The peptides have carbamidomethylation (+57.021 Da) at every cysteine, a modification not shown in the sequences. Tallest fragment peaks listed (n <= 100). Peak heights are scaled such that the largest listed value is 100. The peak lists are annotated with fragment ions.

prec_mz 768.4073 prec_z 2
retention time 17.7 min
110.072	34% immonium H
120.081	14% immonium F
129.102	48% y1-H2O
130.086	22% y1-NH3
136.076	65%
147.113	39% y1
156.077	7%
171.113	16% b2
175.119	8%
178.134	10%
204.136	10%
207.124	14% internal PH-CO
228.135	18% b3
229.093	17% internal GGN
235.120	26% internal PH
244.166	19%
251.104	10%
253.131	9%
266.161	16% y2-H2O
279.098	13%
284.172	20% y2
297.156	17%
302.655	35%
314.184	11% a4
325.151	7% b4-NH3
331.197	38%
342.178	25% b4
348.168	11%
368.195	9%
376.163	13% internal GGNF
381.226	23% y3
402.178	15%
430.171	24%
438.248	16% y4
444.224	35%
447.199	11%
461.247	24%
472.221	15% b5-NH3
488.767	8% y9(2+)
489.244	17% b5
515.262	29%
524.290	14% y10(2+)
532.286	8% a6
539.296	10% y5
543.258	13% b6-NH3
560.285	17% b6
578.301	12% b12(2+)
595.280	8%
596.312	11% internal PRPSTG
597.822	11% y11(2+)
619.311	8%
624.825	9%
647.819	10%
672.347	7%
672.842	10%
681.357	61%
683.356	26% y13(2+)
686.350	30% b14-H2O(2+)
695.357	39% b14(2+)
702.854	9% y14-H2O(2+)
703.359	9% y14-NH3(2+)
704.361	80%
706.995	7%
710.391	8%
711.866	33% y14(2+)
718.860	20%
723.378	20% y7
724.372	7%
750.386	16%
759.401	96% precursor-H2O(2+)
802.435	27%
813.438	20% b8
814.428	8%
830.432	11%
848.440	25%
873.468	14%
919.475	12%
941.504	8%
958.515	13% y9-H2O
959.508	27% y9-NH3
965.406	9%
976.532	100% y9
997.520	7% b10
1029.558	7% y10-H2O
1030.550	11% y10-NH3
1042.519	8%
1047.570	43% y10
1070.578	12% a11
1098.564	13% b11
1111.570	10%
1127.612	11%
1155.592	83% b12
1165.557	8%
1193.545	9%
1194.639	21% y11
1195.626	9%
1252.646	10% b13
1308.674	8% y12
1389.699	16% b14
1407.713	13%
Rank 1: LGGNFAPRPSTGPHK
Assignment confidence: 0.99
Alternative assignments: none
Precursor error: -0.3 ppm
Share of listed intensity explained: 58%
Bonds covered: 12 of 14
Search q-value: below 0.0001

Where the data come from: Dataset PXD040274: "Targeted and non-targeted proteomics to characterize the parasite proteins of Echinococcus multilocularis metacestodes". The sample was prepared from Echinococcus multilocularis. Experimental condition: material: metacestode vesicle tissue; method: nanoLC C18, Q Exactive, data-dependent label-free. The proteins underwent trypsin digestion. How were the ions fragmented? By HCD.